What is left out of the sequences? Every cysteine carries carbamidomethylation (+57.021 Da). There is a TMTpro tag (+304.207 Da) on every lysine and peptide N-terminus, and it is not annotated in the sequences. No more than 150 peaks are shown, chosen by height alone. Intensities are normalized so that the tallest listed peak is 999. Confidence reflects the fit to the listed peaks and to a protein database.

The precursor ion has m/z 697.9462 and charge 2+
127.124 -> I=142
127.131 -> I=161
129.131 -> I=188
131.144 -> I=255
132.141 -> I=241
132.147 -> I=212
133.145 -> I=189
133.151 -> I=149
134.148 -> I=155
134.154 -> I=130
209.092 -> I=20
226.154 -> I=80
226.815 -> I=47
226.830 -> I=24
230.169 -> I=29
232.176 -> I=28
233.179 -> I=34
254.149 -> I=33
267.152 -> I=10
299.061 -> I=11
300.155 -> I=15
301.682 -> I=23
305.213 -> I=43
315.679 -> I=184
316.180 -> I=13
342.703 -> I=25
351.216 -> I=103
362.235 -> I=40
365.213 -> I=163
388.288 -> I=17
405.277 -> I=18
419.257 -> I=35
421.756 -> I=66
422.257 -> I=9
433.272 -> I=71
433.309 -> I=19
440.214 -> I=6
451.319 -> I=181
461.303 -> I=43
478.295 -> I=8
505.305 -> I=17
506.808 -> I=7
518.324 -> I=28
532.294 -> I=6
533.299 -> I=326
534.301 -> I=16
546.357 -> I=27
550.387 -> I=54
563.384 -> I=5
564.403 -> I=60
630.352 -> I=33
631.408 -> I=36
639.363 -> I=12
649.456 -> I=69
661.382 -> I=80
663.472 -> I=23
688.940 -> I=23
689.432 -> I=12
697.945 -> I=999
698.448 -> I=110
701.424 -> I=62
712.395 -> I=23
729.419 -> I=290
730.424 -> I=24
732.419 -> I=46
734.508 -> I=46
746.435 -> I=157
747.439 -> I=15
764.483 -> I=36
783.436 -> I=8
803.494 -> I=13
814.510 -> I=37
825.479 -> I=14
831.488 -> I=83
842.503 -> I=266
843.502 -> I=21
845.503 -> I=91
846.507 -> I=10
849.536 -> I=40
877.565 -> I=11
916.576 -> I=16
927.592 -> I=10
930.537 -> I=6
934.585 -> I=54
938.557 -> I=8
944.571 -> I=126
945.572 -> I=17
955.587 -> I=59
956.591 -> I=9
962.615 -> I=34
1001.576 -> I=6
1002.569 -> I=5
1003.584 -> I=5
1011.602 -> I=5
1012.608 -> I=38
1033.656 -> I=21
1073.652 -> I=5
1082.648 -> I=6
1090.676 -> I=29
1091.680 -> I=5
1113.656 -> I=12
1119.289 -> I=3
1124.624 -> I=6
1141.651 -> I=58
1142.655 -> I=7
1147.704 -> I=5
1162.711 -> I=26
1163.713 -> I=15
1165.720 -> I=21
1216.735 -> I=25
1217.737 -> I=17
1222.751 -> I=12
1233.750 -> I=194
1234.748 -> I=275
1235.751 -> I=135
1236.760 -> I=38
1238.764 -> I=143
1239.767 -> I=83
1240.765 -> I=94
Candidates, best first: {"GVGLDVVK": "99%"}
Formula: C51[13C]14H113N11[15N]4O17
Intensity explained: 50%
Cleavages seen: 7 of 7
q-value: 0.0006
Species: Bdellovibrio bacteriovorus
Precursor neutral mass: 1393.878 Da
Fragment assignments:
127.124,reporter ion
127.131,reporter ion
129.131,reporter ion
131.144,reporter ion
132.141,reporter ion
132.147,reporter ion
133.145,reporter ion
133.151,reporter ion
134.148,reporter ion
134.154,reporter ion
305.213,intact tag
362.235,b(1)
433.309,a(2)
451.319,y(1)
461.303,b(2)
518.324,b(3)
550.387,y(2)
631.408,b(4)
649.456,y(3)
688.940,precursor-H2O++
689.432,precursor-NH3++
697.945,precursor++
698.448,precursor++ 13C
746.435,b(5)
747.439,b(5) 13C
764.483,y(4)
845.503,b(6)
846.507,b(6) 13C
877.565,y(5)
916.576,y(6)-H2O
934.585,y(6)
944.571,b(7)
945.572,b(7) 13C
1033.656,y(7)
Probably co-isolated: QIDAVLK/2 at m/z 697.95, with b(2) 546.357, y(2) 564.403, b(3) 661.382, y(3) 663.472, b(4) 732.419, y(4) 734.508, b(5) 831.488, y(5) 849.536, y(6) 962.615

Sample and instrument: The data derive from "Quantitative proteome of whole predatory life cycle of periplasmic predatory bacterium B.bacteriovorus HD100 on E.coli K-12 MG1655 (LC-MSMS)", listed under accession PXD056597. The sample under study is from Bdellovibrio bacteriovorus HD100. Enzymatic digestion was performed using trypsin. The measurements were made on Orbitrap Fusion Lumos.